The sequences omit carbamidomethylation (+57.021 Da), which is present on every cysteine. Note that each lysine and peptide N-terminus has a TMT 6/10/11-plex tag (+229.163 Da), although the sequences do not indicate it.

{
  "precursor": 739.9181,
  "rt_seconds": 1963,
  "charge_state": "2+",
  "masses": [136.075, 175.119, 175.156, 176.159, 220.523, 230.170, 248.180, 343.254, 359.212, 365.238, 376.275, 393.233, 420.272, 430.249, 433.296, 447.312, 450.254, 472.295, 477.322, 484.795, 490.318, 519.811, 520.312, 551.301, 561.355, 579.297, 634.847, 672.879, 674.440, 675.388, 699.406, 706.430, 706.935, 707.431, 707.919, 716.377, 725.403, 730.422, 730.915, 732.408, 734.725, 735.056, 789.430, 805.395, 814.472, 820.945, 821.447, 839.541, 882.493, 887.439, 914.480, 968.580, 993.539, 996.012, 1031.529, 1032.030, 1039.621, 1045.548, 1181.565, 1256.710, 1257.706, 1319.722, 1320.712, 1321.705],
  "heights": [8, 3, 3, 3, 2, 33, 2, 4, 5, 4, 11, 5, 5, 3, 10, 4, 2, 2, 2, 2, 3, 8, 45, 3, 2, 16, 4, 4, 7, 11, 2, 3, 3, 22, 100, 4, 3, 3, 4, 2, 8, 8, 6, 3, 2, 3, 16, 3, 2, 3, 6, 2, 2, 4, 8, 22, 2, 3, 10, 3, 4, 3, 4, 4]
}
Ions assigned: 376.275 [y(1) +K]; 490.318 [y(2) +N]; 561.355 [y(3) +A]; 674.440 [y(4) +L]; 359.212 [b(1) +E]; 430.249 [b(2) +A]; 805.395 [b(5) +M(ox)LD]; 707.919 [parent-CH4SO++]; 730.915 [parent-H2O++]; 230.170 [cleaved tag]
Candidate: EAM(ox)LDLANK
Confidence in the match: probable
Chemical formula: C58[13C]8H113N13[15N]2O20S
Protein: Formate dehydrogenase (DQK91_15335, A0A6P1ZEJ8)
Residues: 171-179
Organism: Oceanidesulfovibrio marinus
Neutral mass: 1477.822 Da

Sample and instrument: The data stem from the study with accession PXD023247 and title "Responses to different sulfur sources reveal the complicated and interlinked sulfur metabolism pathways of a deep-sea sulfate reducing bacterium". The biological material was derived from Oceanidesulfovibrio marinus. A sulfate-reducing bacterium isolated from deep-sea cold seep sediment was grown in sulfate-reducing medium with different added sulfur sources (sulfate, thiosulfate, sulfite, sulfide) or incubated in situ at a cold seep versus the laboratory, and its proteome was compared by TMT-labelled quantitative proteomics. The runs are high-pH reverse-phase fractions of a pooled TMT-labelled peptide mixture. Protease used: trypsin. Mass spectrometer Q Exactive Plus, fragmentation HCD.